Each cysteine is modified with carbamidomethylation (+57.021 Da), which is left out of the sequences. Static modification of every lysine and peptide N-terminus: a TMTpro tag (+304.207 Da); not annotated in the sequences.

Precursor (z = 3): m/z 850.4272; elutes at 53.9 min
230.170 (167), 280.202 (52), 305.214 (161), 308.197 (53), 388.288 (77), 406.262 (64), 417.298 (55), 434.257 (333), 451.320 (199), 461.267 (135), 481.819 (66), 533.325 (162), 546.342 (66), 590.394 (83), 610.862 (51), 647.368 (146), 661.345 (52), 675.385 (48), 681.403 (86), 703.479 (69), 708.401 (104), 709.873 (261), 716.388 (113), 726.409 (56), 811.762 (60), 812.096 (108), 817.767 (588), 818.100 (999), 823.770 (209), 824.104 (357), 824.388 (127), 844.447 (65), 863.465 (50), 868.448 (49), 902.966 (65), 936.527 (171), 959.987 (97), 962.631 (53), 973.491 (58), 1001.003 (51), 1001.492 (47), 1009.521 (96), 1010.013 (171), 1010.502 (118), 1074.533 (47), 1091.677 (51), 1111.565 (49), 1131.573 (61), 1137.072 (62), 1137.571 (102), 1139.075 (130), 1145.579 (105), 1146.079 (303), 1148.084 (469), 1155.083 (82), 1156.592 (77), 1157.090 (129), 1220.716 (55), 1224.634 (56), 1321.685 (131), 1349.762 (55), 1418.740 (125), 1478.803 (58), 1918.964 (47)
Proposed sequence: EVNS(+79.97)QEEEEEELLRK (confidence 99%)
PTMs: phosphorylation on S4
Precursor mass error: +1.7 ppm
Bonds covered: 11 of 14
Observed mass: 2548.260 Da
Order not fixed by the main ion series: Q5-E6, L12-R14
Marked peaks: 451.320 = y1, 417.298 = y4++, 962.631 = y5, 481.819 = y5++, 1091.677 = y6, 546.342 = y6++, 1220.716 = y7, 610.862 = y7++, 1349.762 = y8, 675.385 = y8++, 1478.803 = y9, 868.448 = y11++, 434.257 = b1, 533.325 = b2, 647.368 = b3, 590.394 = y2-NH3, 703.479 = y3-NH3, 902.966 = y12-H3PO4++, 1918.964 = y13-H3PO4, 959.987 = y13-H3PO4++, 1009.521 = y14-H3PO4++, 716.388 = b4-H3PO4, 844.447 = b5-H3PO4, 973.491 = b6-H3PO4, 406.262 = a1, 817.767 = p-H3PO4+++, 305.214 = tag ion, 818.100 = p-H3PO4+++ isotope

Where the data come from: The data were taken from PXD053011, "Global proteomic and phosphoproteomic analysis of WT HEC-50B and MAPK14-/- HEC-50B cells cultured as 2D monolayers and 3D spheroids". Organism: Homo sapiens. Conditions of this sample: strain: HEC-50B; material: cells; time: 12 days culture; extract: phosphopeptides (Fe-NTA enrichment); mixed conditions: wild type and MAPK14 knockout, 2D monolayer and 3D spheroid; fraction: 4. The sample was digested using trypsin. Run on Orbitrap Exploris 480, fragmented with HCD.